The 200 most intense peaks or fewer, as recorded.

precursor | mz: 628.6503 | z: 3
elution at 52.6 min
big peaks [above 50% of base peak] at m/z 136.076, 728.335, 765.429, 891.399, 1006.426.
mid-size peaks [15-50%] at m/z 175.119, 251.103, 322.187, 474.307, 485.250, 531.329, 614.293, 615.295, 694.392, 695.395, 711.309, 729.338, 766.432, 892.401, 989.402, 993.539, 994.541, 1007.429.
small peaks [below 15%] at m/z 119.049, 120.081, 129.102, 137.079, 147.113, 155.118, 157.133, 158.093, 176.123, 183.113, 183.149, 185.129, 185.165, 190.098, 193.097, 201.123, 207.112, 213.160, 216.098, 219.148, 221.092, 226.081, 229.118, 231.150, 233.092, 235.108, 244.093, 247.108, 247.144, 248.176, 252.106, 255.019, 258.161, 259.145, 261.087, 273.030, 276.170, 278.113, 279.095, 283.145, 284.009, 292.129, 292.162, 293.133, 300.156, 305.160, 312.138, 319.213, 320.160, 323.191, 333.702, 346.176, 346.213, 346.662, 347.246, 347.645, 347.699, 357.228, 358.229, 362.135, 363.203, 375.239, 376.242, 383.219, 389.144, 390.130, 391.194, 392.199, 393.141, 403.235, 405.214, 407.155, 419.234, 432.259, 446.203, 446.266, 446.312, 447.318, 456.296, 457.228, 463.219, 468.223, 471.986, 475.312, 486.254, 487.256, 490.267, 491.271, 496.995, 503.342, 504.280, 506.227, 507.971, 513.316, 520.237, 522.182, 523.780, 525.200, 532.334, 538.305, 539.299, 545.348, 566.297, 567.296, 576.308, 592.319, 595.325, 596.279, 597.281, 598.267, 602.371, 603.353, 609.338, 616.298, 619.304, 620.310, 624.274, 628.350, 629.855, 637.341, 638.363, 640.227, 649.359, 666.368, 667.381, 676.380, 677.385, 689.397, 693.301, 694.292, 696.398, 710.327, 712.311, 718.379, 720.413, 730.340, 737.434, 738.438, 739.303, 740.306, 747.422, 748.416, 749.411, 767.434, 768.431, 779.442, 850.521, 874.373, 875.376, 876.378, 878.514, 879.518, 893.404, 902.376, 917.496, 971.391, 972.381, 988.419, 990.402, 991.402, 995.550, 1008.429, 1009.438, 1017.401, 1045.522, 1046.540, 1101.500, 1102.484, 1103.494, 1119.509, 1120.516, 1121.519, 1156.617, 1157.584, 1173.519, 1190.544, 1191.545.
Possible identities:
- KFVVGYALDYNEYFR | 99%
PTMs: none
Elemental formula: C91H126N20O24
Theoretical neutral mass: 1882.9254 Da
Error: +2.0 ppm
Backbone bonds with an ion: 13 of 14
Source protein: Hypoxanthine-guanine phosphoribosyltransferase (HPRT1, P00492)
Location: 186-200
Measured neutral mass: 1882.929 Da
What each peak is:
- 120.081: immonium F
- 136.076: immonium Y
- 137.079: immonium Y iso1
- 157.133: int AL-CO
- 158.093: y(1)-NH3+
- 175.119: y(1)+
- 176.123: y(1)+ iso1
- 185.129: int AL
- 193.097: int GY-CO
- 201.123: int LD-CO
- 207.112: int YA-CO
- 216.098: int NE-CO
- 219.148: int FV-CO
- 221.092: int GY
- 226.081: int NE-H2O
- 229.118: int LD
- 235.108: int YA
- 244.093: int NE
- 247.144: int FV
- 248.176: a(2)+
- 251.103: int DY-CO
- 252.106: int DY-CO iso1
- 258.161: b(2)-H2O+
- 259.145: b(2)-NH3+
- 276.170: b(2)+
- 278.113: int YN
- 279.095: int DY
- 292.129: int GYA
- 293.133: int GYA iso1
- 300.156: int ALD
- 305.160: y(2)-NH3+
- 320.160: int VGY
- 322.187: y(2)+
- 323.191: y(2)+ iso1
- 346.213: int FVV
- 347.246: a(3)+
- 347.699: b(6)++
- 357.228: b(3)-H2O+
- 358.229: b(3)-H2O+ iso1
- 375.239: b(3)+
- 376.242: b(3)+ iso1
- 383.219: b(7)++
- 389.144: int YNE-H2O
- 391.194: int VGYA
- 392.199: int VGYA iso1
- 393.141: int DYN
- 403.235: int FVVG
- 405.214: int GYAL
- 407.155: int YNE
- 446.203: y(6)++
- 446.312: a(4)+
- 447.318: a(4)+ iso1
- 456.296: b(4)-H2O+
- 463.219: int YALD
- 468.223: y(3)-NH3+
- 474.307: b(4)+
- 475.312: b(4)+ iso1
- 485.250: y(3)+
- 486.254: y(3)+ iso1
- 487.256: y(3)+ iso2
- 506.227: int LDYN
- 513.316: b(5)-H2O+
- 522.182: int DYNE
- 531.329: b(5)+
- 532.334: b(5)+ iso1
- 596.279: y(4)-H2O+
- 597.281: y(4)-H2O+ iso1
- 614.293: y(4)+
- 615.295: y(4)+ iso1
- 616.298: y(4)+ iso2
- 676.380: b(6)-H2O+
- 694.392: b(6)+
- 695.395: b(6)+ iso1
- 696.398: b(6)+ iso2
- 710.327: y(5)-H2O+
- 711.309: y(5)-NH3+
- 712.311: y(5)-NH3+ iso1
- 728.335: y(5)+
- 729.338: y(5)+ iso1
- 730.340: y(5)+ iso2
- 737.434: a(7)+
- 738.438: a(7)+ iso1
- 747.422: b(7)-H2O+
- 765.429: b(7)+
- 766.432: b(7)+ iso1
- 767.434: b(7)+ iso2
- 768.431: b(7)+ iso3
- 850.521: a(8)+
- 874.373: y(6)-NH3+
- 875.376: y(6)-NH3+ iso1
- 876.378: y(6)-NH3+ iso2
- 878.514: b(8)+
- 879.518: b(8)+ iso1
- 891.399: y(6)+
- 892.401: y(6)+ iso1
- 893.404: y(6)+ iso2
- 988.419: y(7)-H2O+
- 989.402: y(7)-NH3+
- 990.402: y(7)-NH3+ iso1
- 991.402: y(7)-NH3+ iso2
- 993.539: b(9)+
- 994.541: b(9)+ iso1
- 995.550: b(9)+ iso2
- 1006.426: y(7)+
- 1007.429: y(7)+ iso1
- 1008.429: y(7)+ iso2
- 1009.438: y(7)+ iso3
- 1101.500: y(8)-H2O+
- 1102.484: y(8)-NH3+
- 1103.494: y(8)-NH3+ iso1
- 1119.509: y(8)+
- 1120.516: y(8)+ iso1
- 1121.519: y(8)+ iso2
- 1173.519: y(9)-NH3+
- 1190.544: y(9)+
- 1191.545: y(9)+ iso1

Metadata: Derived from Homo sapiens. For these spectra the fragmentation method was HCD.